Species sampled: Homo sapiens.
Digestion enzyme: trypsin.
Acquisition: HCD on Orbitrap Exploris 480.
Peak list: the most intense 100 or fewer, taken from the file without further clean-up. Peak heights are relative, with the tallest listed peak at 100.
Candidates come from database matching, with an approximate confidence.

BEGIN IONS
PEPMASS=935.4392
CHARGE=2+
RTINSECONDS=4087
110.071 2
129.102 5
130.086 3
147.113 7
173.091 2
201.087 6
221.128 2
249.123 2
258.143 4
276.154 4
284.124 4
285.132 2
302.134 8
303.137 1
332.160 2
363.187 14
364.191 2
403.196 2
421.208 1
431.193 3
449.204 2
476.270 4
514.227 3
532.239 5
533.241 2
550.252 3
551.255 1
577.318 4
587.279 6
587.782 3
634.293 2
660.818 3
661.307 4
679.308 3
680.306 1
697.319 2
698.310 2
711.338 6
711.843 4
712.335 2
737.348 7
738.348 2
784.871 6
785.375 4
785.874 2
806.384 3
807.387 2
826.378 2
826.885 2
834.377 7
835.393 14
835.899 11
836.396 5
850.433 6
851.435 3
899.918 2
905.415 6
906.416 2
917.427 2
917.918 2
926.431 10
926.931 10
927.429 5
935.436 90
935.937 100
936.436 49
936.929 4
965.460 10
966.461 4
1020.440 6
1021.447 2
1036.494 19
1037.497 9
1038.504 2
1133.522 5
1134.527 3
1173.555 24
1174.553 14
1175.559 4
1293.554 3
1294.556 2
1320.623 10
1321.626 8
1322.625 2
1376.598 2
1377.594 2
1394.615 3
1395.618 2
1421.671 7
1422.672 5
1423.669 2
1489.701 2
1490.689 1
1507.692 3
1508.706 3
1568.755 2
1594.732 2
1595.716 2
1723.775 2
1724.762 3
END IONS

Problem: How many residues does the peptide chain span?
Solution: The peptide has 16 residues.

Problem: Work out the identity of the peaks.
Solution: y1 +K (147.113); y2 +E (276.154); y3 +S (363.187); y4 +L (476.270); y5 +T (577.318); y6 +C[Carbamidomethyl] (737.348); y7 +I (850.433); y8 +D (965.460); y9 +A (1036.494); y10 +H (1173.555); y10++ (587.279); y11 +F (1320.623); y11++ (660.818); y12 +T (1421.671); y12++ (711.338); y13 +F (1568.755); y13++ (784.871); y14++ +T (835.393); y15++ +E (899.918); b2 +AE (201.087); b3 +T (302.134); b4 +F (449.204); b5 +T (550.252); b6 +F (697.319); b7 +H (834.377); b8 +A (905.415); b9 +D (1020.440); b10 +I (1133.522); b11 +C[Carbamidomethyl] (1293.554); b12 +T (1394.615); b13 +L (1507.692); b14 +S (1594.732); b15 +E (1723.775); y1-H2O (129.102); y1-NH3 (130.086); y2-H2O (258.143); b3-H2O (284.124); b4-H2O (431.193); b5-H2O (532.239); b6-H2O (679.308); b12-H2O (1376.598); a2 (173.091); a4 (421.208); a7 (806.384); parent-H2O++ (926.431); parent++ (935.436); int. TF-CO (221.128); int. TF (249.123); int. FH (285.132); H immonium (110.071); b3 isotope (303.137); y3 isotope (364.191); b5-H2O isotope (533.241); b5 isotope (551.255); y10++ isotope (587.782); b6-H2O isotope (680.306); y12++ isotope (711.843); y6 isotope (738.348); y13++ isotope (785.375); y13++ 2nd isotope (785.874); a7 isotope (807.387); y14++ isotope (835.899); y14++ 2nd isotope (836.396); y7 isotope (851.435); b8 isotope (906.416); parent-H2O++ isotope (926.931); parent-H2O++ 2nd isotope (927.429); parent++ isotope (935.937); parent++ 2nd isotope (936.436); y8 isotope (966.461); b9 isotope (1021.447); y9 isotope (1037.497); y9 2nd isotope (1038.504); b10 isotope (1134.527); y10 isotope (1174.553); y10 2nd isotope (1175.559); b11 isotope (1294.556); y11 isotope (1321.626); y11 2nd isotope (1322.625); b12-H2O isotope (1377.594); b12 isotope (1395.618); y12 isotope (1422.672); y12 2nd isotope (1423.669); b13 isotope (1508.706)

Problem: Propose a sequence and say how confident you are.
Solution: {"AETFTFHADIC[Carbamidomethyl]TLSEK": "almost certain, 99%"}

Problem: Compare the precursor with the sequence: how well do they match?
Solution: Error +1.3 ppm vs. calculated m/z 935.4380.

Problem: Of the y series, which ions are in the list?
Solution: y1, y2, y3, y4, y5, y6, y7, y8, y9, y10, y11, y12, y13, y14 and y15.

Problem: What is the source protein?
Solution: Albumin (ALB, P02768), residues 528 to 543.

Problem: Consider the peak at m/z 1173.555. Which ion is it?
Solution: m/z: 1173.555 | Ion: y10 | Description: the last 10 residues (HADICTLSEK), charge 1+